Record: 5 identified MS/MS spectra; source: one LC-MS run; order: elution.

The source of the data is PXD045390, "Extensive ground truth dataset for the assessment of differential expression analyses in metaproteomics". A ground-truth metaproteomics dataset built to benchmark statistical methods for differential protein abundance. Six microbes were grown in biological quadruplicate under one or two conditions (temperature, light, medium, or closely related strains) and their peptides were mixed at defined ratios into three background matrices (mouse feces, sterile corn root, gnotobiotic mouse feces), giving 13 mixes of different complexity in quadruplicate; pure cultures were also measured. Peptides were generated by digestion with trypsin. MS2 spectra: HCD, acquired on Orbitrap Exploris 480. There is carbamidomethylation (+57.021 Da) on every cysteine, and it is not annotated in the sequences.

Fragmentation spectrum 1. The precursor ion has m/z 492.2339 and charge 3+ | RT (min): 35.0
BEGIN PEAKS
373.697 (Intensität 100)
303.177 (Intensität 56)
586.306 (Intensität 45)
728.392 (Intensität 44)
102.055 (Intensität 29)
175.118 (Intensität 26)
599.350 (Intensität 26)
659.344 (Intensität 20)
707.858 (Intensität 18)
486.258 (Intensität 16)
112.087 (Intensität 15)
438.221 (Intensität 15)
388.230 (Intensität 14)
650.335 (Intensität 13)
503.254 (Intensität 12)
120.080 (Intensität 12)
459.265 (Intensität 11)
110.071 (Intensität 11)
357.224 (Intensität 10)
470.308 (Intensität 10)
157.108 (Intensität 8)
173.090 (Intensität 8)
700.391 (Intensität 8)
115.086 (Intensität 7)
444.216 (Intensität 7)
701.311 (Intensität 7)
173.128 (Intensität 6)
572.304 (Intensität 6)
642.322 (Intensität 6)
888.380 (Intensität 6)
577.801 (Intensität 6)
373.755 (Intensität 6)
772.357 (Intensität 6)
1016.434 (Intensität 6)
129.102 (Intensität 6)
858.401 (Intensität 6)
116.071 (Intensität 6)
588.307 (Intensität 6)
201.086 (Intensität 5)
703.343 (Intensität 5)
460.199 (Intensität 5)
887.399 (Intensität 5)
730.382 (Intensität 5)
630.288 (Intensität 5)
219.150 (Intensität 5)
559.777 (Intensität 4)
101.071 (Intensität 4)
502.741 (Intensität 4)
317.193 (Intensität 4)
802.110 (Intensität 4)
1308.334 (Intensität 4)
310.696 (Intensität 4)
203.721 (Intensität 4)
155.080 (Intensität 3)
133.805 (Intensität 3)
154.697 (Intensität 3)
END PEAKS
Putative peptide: GASREEAADEAAAAR
Chance of being right: 0.90
Close rivals: none in contention
Calculated monoisotopic mass: 1473.6808 Da
Precursor mass error: -0.6 ppm
Interpreted peaks:
Imm-E 102.055
y1 175.118
Imm-R-NH3 112.087
y4 388.230
y5 459.265
y1-H2O 157.108
b7 701.311
b8 772.357
b10 1016.434
y6 588.307
y7 703.343
b9 887.399
b6 630.288
a2 101.071
y3 317.193

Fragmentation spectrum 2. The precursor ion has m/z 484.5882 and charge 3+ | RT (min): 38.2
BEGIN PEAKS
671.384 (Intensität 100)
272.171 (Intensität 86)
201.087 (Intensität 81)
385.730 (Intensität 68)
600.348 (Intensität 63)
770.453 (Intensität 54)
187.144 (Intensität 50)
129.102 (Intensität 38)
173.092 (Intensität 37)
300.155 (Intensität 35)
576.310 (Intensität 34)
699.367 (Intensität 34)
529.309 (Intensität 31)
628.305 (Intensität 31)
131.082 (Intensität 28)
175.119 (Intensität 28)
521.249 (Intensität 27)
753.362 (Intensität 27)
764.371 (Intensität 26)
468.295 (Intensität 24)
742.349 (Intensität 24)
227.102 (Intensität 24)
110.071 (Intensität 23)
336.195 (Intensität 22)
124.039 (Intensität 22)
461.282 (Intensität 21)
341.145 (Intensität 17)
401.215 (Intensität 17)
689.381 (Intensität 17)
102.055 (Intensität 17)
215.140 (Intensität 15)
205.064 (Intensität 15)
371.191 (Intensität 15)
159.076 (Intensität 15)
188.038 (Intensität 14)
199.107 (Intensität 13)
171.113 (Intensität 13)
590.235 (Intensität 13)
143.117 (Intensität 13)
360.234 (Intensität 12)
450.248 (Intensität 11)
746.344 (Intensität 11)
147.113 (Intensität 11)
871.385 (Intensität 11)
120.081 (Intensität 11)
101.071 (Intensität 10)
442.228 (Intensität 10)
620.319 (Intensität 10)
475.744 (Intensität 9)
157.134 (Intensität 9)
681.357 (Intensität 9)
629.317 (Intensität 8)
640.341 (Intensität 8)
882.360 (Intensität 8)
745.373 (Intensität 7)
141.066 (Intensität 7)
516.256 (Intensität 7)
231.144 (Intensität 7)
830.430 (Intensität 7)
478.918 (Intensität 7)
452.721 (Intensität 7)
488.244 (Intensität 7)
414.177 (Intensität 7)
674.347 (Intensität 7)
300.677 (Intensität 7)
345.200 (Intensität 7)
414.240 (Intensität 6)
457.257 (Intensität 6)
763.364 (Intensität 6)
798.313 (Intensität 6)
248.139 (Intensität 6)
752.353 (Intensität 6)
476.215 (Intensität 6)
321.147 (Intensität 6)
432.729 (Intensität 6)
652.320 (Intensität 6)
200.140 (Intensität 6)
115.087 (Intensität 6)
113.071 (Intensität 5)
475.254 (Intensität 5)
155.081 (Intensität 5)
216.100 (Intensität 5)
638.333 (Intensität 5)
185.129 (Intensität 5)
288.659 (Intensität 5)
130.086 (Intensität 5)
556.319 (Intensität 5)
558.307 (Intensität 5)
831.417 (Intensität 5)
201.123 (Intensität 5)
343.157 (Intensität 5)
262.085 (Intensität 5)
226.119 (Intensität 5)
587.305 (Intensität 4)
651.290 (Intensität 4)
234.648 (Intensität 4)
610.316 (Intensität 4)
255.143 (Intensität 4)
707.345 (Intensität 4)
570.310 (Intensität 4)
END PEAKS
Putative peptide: QFKETELDTGKR
Chance of being right: 0.90
Close rivals: none in contention
Calculated monoisotopic mass: 1450.7416 Da
Precursor mass error: +0.8 ppm
Interpreted peaks:
y6-H2O 671.384
y5 576.310
y1 175.119
y6-H2O^2 336.195
y4 461.282
Imm-E 102.055
y3 360.234
b6-NH3 746.344
Imm-F 120.081
a1 101.071
y9-NH3^2 516.256
y4^2 231.144
parent-NH3^3 478.918
y6^2 345.200
b6 763.364
a2 248.139
y5^2 288.659
Likely interfering peptide: GM(ox)GSVGAM(ox)AR, charge 2, m/z 484.72; its peaks: b2 205.064, b3 262.085, y5 521.249, y6 620.319, y7 707.345, y8 764.371

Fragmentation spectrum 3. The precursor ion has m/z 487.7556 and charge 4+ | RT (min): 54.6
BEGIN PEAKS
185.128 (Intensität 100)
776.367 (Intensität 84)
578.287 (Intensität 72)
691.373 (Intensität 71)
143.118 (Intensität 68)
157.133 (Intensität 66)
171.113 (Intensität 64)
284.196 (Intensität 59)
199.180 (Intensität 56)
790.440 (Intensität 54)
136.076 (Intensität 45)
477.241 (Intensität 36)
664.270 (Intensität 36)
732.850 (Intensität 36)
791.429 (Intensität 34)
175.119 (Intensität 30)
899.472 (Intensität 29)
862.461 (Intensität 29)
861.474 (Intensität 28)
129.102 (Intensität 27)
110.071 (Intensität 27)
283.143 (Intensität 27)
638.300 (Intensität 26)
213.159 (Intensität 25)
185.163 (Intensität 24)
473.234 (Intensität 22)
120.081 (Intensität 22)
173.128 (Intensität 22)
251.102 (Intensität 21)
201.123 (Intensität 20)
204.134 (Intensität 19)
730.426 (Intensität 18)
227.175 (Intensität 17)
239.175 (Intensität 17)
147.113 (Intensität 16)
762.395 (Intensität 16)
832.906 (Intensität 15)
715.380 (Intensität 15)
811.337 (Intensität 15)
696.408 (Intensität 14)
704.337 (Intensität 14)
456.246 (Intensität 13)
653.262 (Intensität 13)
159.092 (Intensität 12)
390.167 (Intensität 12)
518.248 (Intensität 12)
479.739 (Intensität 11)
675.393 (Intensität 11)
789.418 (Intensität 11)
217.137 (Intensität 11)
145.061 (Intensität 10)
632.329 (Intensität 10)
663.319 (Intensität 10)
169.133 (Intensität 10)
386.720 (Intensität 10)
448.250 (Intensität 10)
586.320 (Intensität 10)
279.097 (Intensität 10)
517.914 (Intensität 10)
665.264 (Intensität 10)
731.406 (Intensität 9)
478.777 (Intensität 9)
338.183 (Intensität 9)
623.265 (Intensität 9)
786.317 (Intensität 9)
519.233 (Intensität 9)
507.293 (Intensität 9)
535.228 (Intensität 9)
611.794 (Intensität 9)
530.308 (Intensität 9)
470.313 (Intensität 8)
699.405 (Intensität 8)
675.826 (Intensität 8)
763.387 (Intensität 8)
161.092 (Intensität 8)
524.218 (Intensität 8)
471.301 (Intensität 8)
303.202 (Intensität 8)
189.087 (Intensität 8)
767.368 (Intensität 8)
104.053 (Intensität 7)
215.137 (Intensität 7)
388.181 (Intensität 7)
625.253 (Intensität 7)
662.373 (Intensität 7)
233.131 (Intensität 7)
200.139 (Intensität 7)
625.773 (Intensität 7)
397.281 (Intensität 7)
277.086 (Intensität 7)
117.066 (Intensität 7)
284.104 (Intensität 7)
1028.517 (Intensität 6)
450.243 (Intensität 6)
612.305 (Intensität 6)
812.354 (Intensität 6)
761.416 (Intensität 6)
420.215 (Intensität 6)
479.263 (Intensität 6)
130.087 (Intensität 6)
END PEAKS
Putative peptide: VAIISGGGAGHEPSHAGFVGK
Chance of being right: 0.99
Close rivals: none in contention
Calculated monoisotopic mass: 1946.9963 Da
Precursor mass error: -1.5 ppm
Interpreted peaks:
y17^2 776.367
a2 143.118
b2 171.113
b3 284.196
y16^2 732.850
y9 899.472
y1-H2O 129.102
Imm-H 110.071
Imm-F 120.081
y2 204.134
y1 147.113
y18^2 832.906
y7 715.380
y15^2 704.337
y17^3 isotope 518.248
y17^3 517.914
y5 507.293
y12^2 611.794
y14^2 675.826
y3 303.202
y17-H2O^2 767.368
b4 397.281
y10 1028.517
y9^2 450.243
y1-NH3 130.087
Likely interfering peptide: IAVLTGTGSR, charge 2, m/z 487.78; its peaks: y1 175.119, b2 185.128, y5 477.241, y6 578.287, y7 691.373, y8 790.440, y9 861.474

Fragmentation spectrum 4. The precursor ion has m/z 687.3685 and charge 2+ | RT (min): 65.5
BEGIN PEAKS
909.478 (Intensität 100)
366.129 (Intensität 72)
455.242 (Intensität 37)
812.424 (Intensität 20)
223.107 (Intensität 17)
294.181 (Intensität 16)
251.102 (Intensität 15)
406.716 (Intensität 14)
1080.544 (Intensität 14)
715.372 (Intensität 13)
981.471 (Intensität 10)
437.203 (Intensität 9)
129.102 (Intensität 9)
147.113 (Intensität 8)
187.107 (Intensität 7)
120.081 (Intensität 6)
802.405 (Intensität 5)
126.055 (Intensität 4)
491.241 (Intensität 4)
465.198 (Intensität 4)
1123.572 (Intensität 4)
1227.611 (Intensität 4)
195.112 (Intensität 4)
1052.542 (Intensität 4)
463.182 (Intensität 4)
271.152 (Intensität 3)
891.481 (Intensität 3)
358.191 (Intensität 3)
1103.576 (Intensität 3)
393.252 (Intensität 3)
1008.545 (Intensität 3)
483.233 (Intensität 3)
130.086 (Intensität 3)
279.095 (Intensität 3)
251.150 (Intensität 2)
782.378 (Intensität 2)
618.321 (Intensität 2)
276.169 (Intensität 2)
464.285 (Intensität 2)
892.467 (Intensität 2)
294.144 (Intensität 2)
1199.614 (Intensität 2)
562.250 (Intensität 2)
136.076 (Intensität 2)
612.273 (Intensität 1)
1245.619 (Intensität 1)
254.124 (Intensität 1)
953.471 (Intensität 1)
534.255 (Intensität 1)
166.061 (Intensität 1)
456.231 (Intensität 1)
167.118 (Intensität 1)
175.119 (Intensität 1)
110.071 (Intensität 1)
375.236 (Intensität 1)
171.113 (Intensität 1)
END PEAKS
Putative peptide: GGRPDEGLQAVFK
Chance of being right: 0.90
Close rivals: none in contention
Calculated monoisotopic mass: 1372.7099 Da
Precursor mass error: +9.1 ppm
Interpreted peaks:
y2 294.181
b11 1080.544
b10 981.471
y1-H2O 129.102
y1 147.113
Imm-F 120.081
b10^2 491.241
b12 1227.611
a11 1052.542
b3 271.152
y8 891.481
y10 1103.576
y3 393.252
b5 483.233
y1-NH3 130.086
b8 782.378
y2-H2O 276.169
y4 464.285
a12 1199.614
b6 612.273
b3-NH3 254.124
Likely interfering peptide: SYDVPPPGGESLR, charge 2, m/z 687.34; its peaks: y1 175.119, b2 251.102, b3 366.129, y3 375.236, b4 465.198, b5 562.250, y6 618.321, y7 715.372, y8 812.424, y9 909.478, y10 1008.545, y11 1123.572

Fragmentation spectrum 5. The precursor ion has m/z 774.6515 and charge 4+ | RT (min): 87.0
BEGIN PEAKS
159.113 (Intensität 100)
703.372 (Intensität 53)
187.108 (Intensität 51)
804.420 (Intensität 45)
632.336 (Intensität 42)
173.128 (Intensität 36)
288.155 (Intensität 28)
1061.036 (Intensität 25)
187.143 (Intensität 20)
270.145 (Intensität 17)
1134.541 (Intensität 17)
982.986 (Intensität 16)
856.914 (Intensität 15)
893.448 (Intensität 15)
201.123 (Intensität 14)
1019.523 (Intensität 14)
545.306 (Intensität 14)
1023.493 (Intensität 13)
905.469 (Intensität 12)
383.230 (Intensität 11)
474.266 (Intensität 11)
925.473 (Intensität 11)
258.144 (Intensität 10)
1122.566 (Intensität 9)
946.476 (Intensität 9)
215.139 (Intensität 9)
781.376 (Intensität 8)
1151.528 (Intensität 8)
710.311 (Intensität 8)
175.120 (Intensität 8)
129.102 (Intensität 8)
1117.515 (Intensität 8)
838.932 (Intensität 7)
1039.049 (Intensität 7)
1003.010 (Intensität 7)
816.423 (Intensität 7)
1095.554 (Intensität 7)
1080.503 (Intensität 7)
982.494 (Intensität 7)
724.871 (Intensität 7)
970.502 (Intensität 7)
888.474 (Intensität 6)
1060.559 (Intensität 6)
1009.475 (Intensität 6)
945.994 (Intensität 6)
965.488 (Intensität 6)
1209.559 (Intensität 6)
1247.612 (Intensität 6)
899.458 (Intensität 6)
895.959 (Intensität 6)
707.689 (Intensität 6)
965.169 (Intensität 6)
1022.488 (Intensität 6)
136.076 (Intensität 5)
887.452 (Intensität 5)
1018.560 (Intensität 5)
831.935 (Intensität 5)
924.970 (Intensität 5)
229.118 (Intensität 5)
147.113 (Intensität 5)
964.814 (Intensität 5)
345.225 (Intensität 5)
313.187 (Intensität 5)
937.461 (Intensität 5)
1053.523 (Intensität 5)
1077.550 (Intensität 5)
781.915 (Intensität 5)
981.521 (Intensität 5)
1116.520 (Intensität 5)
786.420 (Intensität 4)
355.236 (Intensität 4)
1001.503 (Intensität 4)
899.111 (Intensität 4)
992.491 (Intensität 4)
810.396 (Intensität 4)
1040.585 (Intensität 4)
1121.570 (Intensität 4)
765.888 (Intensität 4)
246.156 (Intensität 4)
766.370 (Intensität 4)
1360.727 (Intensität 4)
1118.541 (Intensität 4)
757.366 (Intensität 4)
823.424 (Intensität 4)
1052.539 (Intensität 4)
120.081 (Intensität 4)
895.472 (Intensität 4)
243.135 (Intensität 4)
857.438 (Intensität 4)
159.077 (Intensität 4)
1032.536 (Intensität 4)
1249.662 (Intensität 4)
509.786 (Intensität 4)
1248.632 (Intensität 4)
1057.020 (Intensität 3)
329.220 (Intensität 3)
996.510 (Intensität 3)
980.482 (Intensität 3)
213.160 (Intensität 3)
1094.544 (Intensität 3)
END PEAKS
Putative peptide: SVTLGENGALHGMKPGSVLIDNTTASAEVAR
Chance of being right: 0.99
Close rivals: none in contention
Calculated monoisotopic mass: 3094.5717 Da
Precursor mass error: +1.7 ppm
Interpreted peaks:
a2 159.113
y7 703.372
b2 187.108
y8 804.420
y6 632.336
internal VT-CO 173.128
b3 288.155
internal TL-CO 187.143
b3-H2O 270.145
y11 1134.541
internal VT 201.123
y10 1019.523
y5 545.306
y9 905.469
b4-H2O 383.230
y4 474.266
b10-NH3 925.473
internal TL 215.139
y1 175.120
y11-NH3 1117.515
b21^2 1039.049
y29^3 970.502
y12 1247.612
y9-H2O 887.452
internal ID 229.118
y3 345.225
y21^2 1077.550
b20^2 981.521
y11-H2O 1116.520
y8-H2O 786.420
y10-H2O 1001.503
y27^3 899.111
b17-NH3^2 810.396
y2 246.156
internal AS 159.077
parent^3 1032.536
internal VL 213.160